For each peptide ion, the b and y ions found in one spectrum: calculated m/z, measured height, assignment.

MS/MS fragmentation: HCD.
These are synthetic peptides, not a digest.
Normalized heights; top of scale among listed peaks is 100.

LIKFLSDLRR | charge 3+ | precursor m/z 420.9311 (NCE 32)
Peak: 175.119, Intensity: 51 (y1)
Peak: 222.656, Intensity: 45 (y3(2+))
Peak: 227.175, Intensity: 6 (b2)
Peak: 380.227, Intensity: 19 (y6(2+))
Peak: 444.304, Intensity: 6 (y3)
Peak: 453.761, Intensity: 67 (y7(2+))
Peak: 517.809, Intensity: 100 (y8(2+))
Peak: 574.351, Intensity: 27 (y9(2+))
Peak: 646.363, Intensity: 8 (y5)
Peak: 759.447, Intensity: 8 (y6)

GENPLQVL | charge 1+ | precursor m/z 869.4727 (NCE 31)
Peak: 132.102, Intensity: 24 (y1)
Peak: 187.071, Intensity: 14 (b2)
Peak: 301.114, Intensity: 92 (b3)
Peak: 359.229, Intensity: 32 (y3)
Peak: 398.167, Intensity: 72 (b4)
Peak: 511.251, Intensity: 67 (b5)
Peak: 569.366, Intensity: 100 (y5)
Peak: 639.310, Intensity: 86 (b6)
Peak: 683.409, Intensity: 18 (y6)
Peak: 738.378, Intensity: 90 (b7)

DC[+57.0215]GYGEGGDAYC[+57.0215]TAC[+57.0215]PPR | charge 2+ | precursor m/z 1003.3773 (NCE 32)
Peak: 175.119, Intensity: 14 (y1)
Peak: 272.172, Intensity: 9 (y2)
Peak: 276.065, Intensity: 23 (b2)
Peak: 333.086, Intensity: 49 (b3)
Peak: 369.224, Intensity: 100 (y3)
Peak: 496.150, Intensity: 6 (b4)
Peak: 529.255, Intensity: 30 (y4)
Peak: 553.171, Intensity: 5 (b5)
Peak: 600.292, Intensity: 19 (y5)
Peak: 682.214, Intensity: 5 (b6)
Peak: 701.340, Intensity: 24 (y6)
Peak: 796.257, Intensity: 3 (b8)
Peak: 837.338, Intensity: 2 (y15(2+))
Peak: 861.371, Intensity: 51 (y7)
Peak: 911.284, Intensity: 2 (b9)
Peak: 982.321, Intensity: 3 (b10)
Peak: 1024.434, Intensity: 42 (y8)
Peak: 1095.471, Intensity: 45 (y9)
Peak: 1145.384, Intensity: 3 (b11)
Peak: 1210.498, Intensity: 17 (y10)
Peak: 1267.519, Intensity: 25 (y11)
Peak: 1324.541, Intensity: 83 (y12)
Peak: 1453.583, Intensity: 20 (y13)
Peak: 1510.605, Intensity: 62 (y14)
Peak: 1673.668, Intensity: 4 (y15)
Peak: 1730.690, Intensity: 5 (y16)

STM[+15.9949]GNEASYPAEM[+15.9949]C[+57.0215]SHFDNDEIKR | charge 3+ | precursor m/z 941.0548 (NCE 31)
Peak: 175.119, Intensity: 27 (y1)
Peak: 189.087, Intensity: 6 (b2)
Peak: 303.214, Intensity: 5 (y2)
Peak: 336.122, Intensity: 8 (b3)
Peak: 416.298, Intensity: 5 (y3)
Peak: 507.187, Intensity: 4 (b5)
Peak: 545.341, Intensity: 22 (y4)
Peak: 587.286, Intensity: 5 (y9(2+))
Peak: 636.229, Intensity: 4 (b6)
Peak: 707.266, Intensity: 4 (b7)
Peak: 774.410, Intensity: 22 (y6)
Peak: 784.335, Intensity: 8 (y12(2+))
Peak: 848.856, Intensity: 5 (y13(2+))
Peak: 884.375, Intensity: 8 (y14(2+))
Peak: 889.437, Intensity: 17 (y7)
Peak: 932.901, Intensity: 100 (y15(2+))
Peak: 1014.433, Intensity: 22 (y16(2+))
Peak: 1036.506, Intensity: 24 (y8)
Peak: 1057.949, Intensity: 22 (y17(2+))
Peak: 1093.468, Intensity: 19 (y18(2+))
Peak: 1157.989, Intensity: 12 (y19(2+))
Peak: 1173.565, Intensity: 13 (y9)
Peak: 1243.521, Intensity: 10 (y21(2+))
Peak: 1260.597, Intensity: 14 (y10)
Peak: 1420.627, Intensity: 9 (y11)

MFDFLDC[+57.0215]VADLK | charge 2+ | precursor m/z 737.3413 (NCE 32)
Peak: 147.113, Intensity: 17 (y1)
Peak: 260.197, Intensity: 35 (y2)
Peak: 279.116, Intensity: 45 (b2)
Peak: 375.224, Intensity: 24 (y3)
Peak: 394.143, Intensity: 100 (b3)
Peak: 446.261, Intensity: 35 (y4)
Peak: 540.773, Intensity: 2 (y9(2+))
Peak: 541.212, Intensity: 8 (b4)
Peak: 545.329, Intensity: 14 (y5)
Peak: 654.296, Intensity: 3 (b5)
Peak: 705.360, Intensity: 38 (y6)
Peak: 769.323, Intensity: 2 (b6)
Peak: 820.387, Intensity: 88 (y7)
Peak: 933.471, Intensity: 65 (y8)
Peak: 1080.539, Intensity: 47 (y9)
Peak: 1195.566, Intensity: 91 (y10)
Peak: 1342.635, Intensity: 19 (y11)

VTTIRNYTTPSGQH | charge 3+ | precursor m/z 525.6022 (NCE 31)
Peak: 156.077, Intensity: 83 (y1)
Peak: 201.123, Intensity: 37 (b2)
Peak: 263.124, Intensity: 50 (y5(2+))
Peak: 313.648, Intensity: 7 (y6(2+))
Peak: 341.157, Intensity: 14 (y3)
Peak: 424.735, Intensity: 5 (b7(2+))
Peak: 428.189, Intensity: 18 (y4)
Peak: 475.259, Intensity: 3 (b8(2+))
Peak: 525.242, Intensity: 100 (y5)
Peak: 525.783, Intensity: 35 (b9(2+))
Peak: 580.776, Intensity: 4 (y10(2+))
Peak: 626.289, Intensity: 21 (y6)
Peak: 637.318, Intensity: 11 (y11(2+))
Peak: 685.399, Intensity: 8 (b6)
Peak: 687.842, Intensity: 73 (y12(2+))
Peak: 727.337, Intensity: 6 (y7)
Peak: 738.365, Intensity: 49 (y13(2+))
Peak: 848.462, Intensity: 37 (b7)
Peak: 949.510, Intensity: 7 (b8)
Peak: 1050.558, Intensity: 8 (b9)